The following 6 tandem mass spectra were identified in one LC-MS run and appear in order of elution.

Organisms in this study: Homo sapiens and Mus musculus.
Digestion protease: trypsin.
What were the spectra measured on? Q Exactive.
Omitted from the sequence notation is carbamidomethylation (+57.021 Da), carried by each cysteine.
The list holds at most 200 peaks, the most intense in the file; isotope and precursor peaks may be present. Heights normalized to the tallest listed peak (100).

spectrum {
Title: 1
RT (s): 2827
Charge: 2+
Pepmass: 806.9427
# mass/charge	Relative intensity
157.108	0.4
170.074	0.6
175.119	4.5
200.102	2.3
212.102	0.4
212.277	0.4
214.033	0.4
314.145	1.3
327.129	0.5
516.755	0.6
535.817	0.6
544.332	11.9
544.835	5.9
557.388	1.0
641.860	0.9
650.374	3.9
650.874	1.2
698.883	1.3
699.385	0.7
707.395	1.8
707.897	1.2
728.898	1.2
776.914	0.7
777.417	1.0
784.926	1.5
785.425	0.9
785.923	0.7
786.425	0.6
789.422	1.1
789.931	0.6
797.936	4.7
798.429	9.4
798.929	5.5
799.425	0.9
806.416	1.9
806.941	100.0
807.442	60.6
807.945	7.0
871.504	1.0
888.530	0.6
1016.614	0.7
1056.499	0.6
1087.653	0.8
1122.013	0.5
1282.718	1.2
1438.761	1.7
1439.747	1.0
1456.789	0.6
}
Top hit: AQNPDAKTTELIRR
Confidence: 99%
Chemical formula: C67H117N23O23 | Monoisotopic mass: 1611.8693 Da | Precursor mass error: +1.0 ppm | Explained intensity: 94% | Cleavages seen: 7 of 13
Explained peaks:
y1-H2O 157.108
y1 175.119
b2 200.102
internal NP 212.102
b3 314.145
internal NPD 327.129
y9-NH3^2+ 535.817
y9^2+ 544.332
y9^2+ iso1 544.835
y4 557.388
y11-NH3^2+ 641.860
y11^2+ 650.374
y11^2+ iso1 650.874
y12-NH3^2+ 698.883
y12-NH3^2+ iso1 699.385
y12^2+ 707.395
y12^2+ iso1 707.897
prec-H2O^2+ 797.936
prec-NH3^2+ 798.429
prec-NH3^2+ iso1 798.929
prec-NH3^2+ iso2 799.425
prec^2+ 806.941
prec^2+ iso1 807.442
prec^2+ iso2 807.945
y7-NH3 871.504
y7 888.530
y8 1016.614
b10 1056.499
y9 1087.653
y11-NH3 1282.718
b13 1438.761

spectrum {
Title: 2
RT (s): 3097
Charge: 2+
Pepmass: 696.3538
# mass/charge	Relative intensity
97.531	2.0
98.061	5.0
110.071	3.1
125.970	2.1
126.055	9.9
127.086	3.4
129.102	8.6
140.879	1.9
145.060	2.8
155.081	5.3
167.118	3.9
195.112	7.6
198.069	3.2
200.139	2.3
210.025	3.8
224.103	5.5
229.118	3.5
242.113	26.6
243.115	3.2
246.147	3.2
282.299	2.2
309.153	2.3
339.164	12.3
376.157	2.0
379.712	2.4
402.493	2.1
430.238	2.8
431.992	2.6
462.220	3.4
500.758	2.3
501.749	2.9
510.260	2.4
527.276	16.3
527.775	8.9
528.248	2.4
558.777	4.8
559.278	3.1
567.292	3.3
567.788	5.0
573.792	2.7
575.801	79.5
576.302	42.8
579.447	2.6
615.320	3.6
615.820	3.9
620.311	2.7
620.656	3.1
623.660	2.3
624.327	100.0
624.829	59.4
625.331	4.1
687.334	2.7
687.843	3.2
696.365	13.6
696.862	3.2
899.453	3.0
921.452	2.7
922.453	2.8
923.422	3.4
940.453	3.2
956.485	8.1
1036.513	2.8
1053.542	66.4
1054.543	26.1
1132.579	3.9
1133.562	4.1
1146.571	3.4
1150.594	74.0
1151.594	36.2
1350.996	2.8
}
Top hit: SGPPPGSQRGPGANI
Confidence: 99%
Chemical formula: C58H94N20O20 | Monoisotopic mass: 1390.6953 Da | Precursor mass error: -1.6 ppm | Explained intensity: 84% | Cleavages seen: 7 of 14
Explained peaks:
internal GP-CO 127.086
b2 145.060
internal GP 155.081
internal PP-CO 167.118
internal PP 195.112
b3-H2O 224.103
y2-NH3 229.118
b3 242.113
b3 iso1 243.115
y2 246.147
b4 339.164
b11-H2O^2+ 500.758
y11^2+ 527.276
y11^2+ iso1 527.775
y12-NH3^2+ 567.292
b13^2+ 573.792
y12^2+ 575.801
y12^2+ iso1 576.302
y13-H2O^2+ 615.320
y13-NH3^2+ 615.820
y13^2+ 624.327
y13^2+ iso1 624.829
y13^2+ iso2 625.331
prec-NH3^2+ 687.843
y9 899.453
b10 921.452
b10 iso1 922.453
y10 956.485
y11-NH3 1036.513
y11 1053.542
y11 iso1 1054.543
y12-H2O 1132.579
y12-NH3 1133.562
b13 1146.571
y12 1150.594
y12 iso1 1151.594

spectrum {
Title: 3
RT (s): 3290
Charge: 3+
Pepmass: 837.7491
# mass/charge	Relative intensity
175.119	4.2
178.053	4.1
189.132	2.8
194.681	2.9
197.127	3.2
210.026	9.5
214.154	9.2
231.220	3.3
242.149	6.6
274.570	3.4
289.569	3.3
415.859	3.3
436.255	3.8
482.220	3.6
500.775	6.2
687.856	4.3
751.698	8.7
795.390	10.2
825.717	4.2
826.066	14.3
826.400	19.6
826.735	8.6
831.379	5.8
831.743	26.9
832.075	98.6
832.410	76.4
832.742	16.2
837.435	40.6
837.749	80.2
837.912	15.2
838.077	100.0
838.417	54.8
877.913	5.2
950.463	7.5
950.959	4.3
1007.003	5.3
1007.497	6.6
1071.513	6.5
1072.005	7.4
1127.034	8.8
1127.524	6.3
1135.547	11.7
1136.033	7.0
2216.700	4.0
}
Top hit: QLQELQQQQEEEERQRQQR
Confidence: 90%
Chemical formula: C100H167N37O39 | Monoisotopic mass: 2510.2222 Da | Precursor mass error: +1.3 ppm | Explained intensity: 74% | Cleavages seen: 7 of 18
Explained peaks:
y1 175.119
a2 214.154
b2 242.149
y6^2+ 436.255
b4-NH3 482.220
y7^2+ 500.775
prec-H2O^3+ 831.743
prec-NH3^3+ 832.075
prec-NH3^3+ iso1 832.410
prec-NH3^3+ iso2 832.742
prec^3+ 837.749
prec^3+ iso1 838.077
prec^3+ iso2 838.417
y13-NH3^2+ 877.913
y14^2+ 950.463
y14^2+ iso1 950.959
y15^2+ 1007.003
y15^2+ iso1 1007.497
y16^2+ 1071.513
y17-NH3^2+ 1127.034
y17^2+ 1135.547

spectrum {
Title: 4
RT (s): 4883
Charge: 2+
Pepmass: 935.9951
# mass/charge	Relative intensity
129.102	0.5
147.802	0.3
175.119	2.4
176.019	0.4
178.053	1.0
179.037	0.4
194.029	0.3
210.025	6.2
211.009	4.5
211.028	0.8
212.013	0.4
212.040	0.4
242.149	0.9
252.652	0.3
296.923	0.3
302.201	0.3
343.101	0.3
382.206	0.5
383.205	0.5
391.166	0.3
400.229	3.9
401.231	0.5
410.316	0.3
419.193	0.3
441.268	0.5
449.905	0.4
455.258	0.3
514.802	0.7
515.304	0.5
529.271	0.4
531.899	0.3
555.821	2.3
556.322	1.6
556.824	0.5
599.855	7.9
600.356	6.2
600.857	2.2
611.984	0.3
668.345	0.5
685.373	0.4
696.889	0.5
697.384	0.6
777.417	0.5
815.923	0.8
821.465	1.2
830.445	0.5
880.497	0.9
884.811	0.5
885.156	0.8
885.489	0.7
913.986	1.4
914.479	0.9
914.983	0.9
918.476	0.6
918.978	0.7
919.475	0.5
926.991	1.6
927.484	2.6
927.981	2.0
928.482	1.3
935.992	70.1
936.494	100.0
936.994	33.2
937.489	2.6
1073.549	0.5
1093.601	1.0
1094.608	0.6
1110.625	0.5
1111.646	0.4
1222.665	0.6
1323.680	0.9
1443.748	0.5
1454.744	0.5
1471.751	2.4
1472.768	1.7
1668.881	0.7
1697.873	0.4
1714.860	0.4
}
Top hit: LQSAMTEGGVVLREPQR
Confidence: 90%
Chemical formula: C78H135N25O26S | Monoisotopic mass: 1869.9731 Da | Precursor mass error: +1.4 ppm | Explained intensity: 81% | Cleavages seen: 6 of 16
Explained peaks:
y1 175.119
b2 242.149
b4-H2O 382.206
internal REP 383.205
internal SAMT 391.166
y3 400.229
y3 iso1 401.231
y4 529.271
y10^2+ 555.821
y10^2+ iso1 556.322
y10^2+ iso2 556.824
y5-NH3 668.345
y5 685.373
y7-NH3 880.497
prec-H2O^2+ 926.991
prec-NH3^2+ 927.484
prec-NH3^2+ iso1 927.981
prec-NH3^2+ iso2 928.482
prec^2+ 935.992
prec^2+ iso1 936.494
prec^2+ iso2 936.994
prec^2+ iso3 937.489
y10-NH3 1093.601
y10-NH3 iso1 1094.608
y10 1110.625
b14 1471.751

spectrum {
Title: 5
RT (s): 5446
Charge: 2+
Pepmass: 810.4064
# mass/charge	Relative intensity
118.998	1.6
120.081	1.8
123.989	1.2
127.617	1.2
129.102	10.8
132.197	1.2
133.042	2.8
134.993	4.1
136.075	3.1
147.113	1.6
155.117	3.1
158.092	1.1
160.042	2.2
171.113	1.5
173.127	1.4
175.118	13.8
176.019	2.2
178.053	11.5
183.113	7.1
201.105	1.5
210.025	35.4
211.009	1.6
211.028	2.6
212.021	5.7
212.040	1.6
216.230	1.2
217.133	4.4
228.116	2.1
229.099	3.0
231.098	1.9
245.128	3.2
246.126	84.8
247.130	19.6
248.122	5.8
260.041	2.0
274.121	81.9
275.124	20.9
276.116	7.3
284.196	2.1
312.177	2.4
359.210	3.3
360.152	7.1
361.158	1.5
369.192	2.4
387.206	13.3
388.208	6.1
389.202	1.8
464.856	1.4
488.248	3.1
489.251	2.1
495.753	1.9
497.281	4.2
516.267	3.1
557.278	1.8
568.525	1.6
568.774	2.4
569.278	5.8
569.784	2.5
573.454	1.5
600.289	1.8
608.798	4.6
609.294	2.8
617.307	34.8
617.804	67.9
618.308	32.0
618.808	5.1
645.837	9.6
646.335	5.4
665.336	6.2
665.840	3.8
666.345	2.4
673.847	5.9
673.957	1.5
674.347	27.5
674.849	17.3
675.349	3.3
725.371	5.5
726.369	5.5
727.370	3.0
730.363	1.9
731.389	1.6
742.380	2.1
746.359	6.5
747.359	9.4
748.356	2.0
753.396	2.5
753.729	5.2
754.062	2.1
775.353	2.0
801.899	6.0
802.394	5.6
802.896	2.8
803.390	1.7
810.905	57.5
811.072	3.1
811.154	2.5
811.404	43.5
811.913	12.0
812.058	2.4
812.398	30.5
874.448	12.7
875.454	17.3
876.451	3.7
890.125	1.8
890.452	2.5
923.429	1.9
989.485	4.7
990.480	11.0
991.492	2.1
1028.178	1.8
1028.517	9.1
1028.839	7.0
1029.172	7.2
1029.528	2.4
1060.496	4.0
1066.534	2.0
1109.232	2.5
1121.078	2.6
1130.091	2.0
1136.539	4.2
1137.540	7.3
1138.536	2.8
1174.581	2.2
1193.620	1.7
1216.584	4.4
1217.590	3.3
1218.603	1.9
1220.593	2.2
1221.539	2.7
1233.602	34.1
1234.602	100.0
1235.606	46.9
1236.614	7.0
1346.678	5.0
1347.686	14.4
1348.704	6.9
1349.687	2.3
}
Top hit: CILPFDKETGFHR
Confidence: 99%
Chemical formula: C73H110N20O20S | Monoisotopic mass: 1618.7926 Da | Precursor mass error: +3.5 ppm | Explained intensity: 36% | Cleavages seen: 10 of 12
Explained peaks:
F immonium 120.081
a1 133.042
y1-NH3 158.092
y1 175.118
internal PF-CO 217.133
internal ET 231.098
internal PF 245.128
a2 246.126
a2 iso1 247.130
b2 274.121
b2 iso1 275.124
y2 312.177
a3 359.210
internal PFD 360.152
internal PFD iso1 361.158
b3-H2O 369.192
b3 387.206
b3 iso1 388.208
internal PFDK 488.248
internal PFDK iso1 489.251
y4 516.267
y9^2+ 568.774
y5-NH3 600.289
y10-NH3^2+ 608.798
y10-NH3^2+ iso1 609.294
y5 617.307
y11-NH3^2+ 665.336
y11-NH3^2+ iso1 665.840
y11-NH3^2+ iso2 666.345
y11^2+ 673.847
b6 746.359
prec-NH3^2+ 801.899
prec-NH3^2+ iso1 802.394
prec-NH3^2+ iso2 802.896
b7 874.448
y8 989.485
y9 1136.539
y10-NH3 1216.584
y10-NH3 iso1 1217.590
y10-NH3 iso2 1218.603
y10 1233.602
y11 1346.678

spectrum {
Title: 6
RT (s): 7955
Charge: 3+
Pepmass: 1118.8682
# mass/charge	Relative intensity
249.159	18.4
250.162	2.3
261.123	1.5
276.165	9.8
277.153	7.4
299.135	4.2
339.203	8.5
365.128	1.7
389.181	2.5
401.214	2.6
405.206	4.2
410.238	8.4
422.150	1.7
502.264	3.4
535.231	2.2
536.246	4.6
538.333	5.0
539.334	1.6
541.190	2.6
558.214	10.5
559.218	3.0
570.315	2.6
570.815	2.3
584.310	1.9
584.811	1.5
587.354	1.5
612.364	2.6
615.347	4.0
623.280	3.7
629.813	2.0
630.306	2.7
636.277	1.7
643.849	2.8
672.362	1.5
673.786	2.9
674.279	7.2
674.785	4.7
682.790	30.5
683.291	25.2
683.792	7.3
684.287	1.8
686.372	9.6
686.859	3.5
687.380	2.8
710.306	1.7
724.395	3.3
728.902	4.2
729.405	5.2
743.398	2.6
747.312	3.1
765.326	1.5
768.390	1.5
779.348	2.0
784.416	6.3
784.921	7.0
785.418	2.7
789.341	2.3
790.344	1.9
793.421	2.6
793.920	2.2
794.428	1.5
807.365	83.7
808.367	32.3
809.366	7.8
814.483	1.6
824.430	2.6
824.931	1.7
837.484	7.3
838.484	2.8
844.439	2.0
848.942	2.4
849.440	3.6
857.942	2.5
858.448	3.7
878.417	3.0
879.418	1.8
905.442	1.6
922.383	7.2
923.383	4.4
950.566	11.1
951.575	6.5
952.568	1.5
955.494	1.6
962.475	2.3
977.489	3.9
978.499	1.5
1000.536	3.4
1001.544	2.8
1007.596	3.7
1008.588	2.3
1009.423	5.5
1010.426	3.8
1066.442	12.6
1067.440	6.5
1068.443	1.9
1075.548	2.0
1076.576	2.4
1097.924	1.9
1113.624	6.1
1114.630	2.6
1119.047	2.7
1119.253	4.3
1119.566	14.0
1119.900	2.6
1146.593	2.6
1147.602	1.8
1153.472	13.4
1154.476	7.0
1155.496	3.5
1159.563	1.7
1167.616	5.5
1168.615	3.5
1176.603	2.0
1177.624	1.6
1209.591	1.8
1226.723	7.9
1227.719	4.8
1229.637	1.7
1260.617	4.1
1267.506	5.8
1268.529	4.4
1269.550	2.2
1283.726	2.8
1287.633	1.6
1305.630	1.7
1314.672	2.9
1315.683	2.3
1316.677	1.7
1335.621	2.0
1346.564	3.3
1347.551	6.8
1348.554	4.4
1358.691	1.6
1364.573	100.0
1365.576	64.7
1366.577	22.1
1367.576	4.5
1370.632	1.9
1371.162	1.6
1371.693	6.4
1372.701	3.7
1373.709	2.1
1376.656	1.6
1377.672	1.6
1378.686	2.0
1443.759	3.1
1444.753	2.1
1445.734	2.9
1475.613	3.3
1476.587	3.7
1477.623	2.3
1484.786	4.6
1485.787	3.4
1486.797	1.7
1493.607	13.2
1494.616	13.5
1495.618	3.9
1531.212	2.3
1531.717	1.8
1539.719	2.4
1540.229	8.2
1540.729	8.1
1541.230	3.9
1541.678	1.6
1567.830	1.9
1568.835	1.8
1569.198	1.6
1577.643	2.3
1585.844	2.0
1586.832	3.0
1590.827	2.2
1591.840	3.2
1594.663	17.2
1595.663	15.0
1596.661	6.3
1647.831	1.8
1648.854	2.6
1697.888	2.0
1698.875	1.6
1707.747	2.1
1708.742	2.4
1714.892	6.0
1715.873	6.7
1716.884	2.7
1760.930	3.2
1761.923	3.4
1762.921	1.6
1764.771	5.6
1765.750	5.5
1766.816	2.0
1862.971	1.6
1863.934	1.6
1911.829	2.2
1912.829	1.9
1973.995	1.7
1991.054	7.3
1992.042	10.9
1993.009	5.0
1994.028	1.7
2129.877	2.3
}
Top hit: YLPQLAKGELLGCFGLTEPNSGSDPSSMETR
Confidence: 99%
Chemical formula: C144H228N38O50S2 | Monoisotopic mass: 3353.5908 Da | Precursor mass error: -2.4 ppm | Explained intensity: 70% | Cleavages seen: 26 of 30
Explained peaks:
a2 249.159
a2 iso1 250.162
y2 276.165
b2 277.153
internal PNS 299.135
internal LPQ 339.203
internal GCF 365.128
y3 405.206
internal PQLA 410.238
internal GCFG 422.150
b4 502.264
y4 536.246
internal PQLAK 538.333
internal PQLAK iso1 539.334
internal PNSGSD 558.214
internal PNSGSD iso1 559.218
a5 587.354
b5 615.347
y5 623.280
y13-H2O^2+ 673.786
y13-NH3^2+ 674.279
y13-NH3^2+ iso1 674.785
y13^2+ 682.790
y13^2+ iso1 683.291
y13^2+ iso2 683.792
b6 686.372
b6 iso1 687.380
y6 710.306
y14^2+ 747.312
y7-H2O 789.341
y7-H2O iso1 790.344
y7 807.365
y7 iso1 808.367
y7 iso2 809.366
b7 814.483
b15^2+ 824.430
b15^2+ iso1 824.931
y8 922.383
y8 iso1 923.383
b9 1000.536
b9 iso1 1001.544
y9 1009.423
y9 iso1 1010.426
y10 1066.442
y10 iso1 1067.440
y10 iso2 1068.443
b10 1113.624
b10 iso1 1114.630
y11 1153.472
y11 iso1 1154.476
b11 1226.723
b11 iso1 1227.719
y12 1267.506
b12 1283.726
y13-H2O 1346.564
y13-NH3 1347.551
y13-NH3 iso1 1348.554
y13 1364.573
y13 iso1 1365.576
y13 iso2 1366.577
y13 iso3 1367.576
y26^2+ 1370.632
b13 1443.759
b13 iso1 1444.753
y14-H2O 1475.613
y14-NH3 1476.587
y14 1493.607
y14 iso1 1494.616
y14 iso2 1495.618
b29-H2O^2+ 1531.212
b29-H2O^2+ iso1 1531.717
y29^2+ 1539.719
b29^2+ 1540.229
b29^2+ iso1 1540.729
b29^2+ iso2 1541.230
y15-NH3 1577.643
b14 1590.827
b14 iso1 1591.840
y15 1594.663
y15 iso1 1595.663
y15 iso2 1596.661
b15 1647.831
y16 1707.747
y16 iso1 1708.742
b16 1760.930
b16 iso1 1761.923
b16 iso2 1762.921
y17 1764.771
y18 1911.829
y18 iso1 1912.829
b18-NH3 1973.995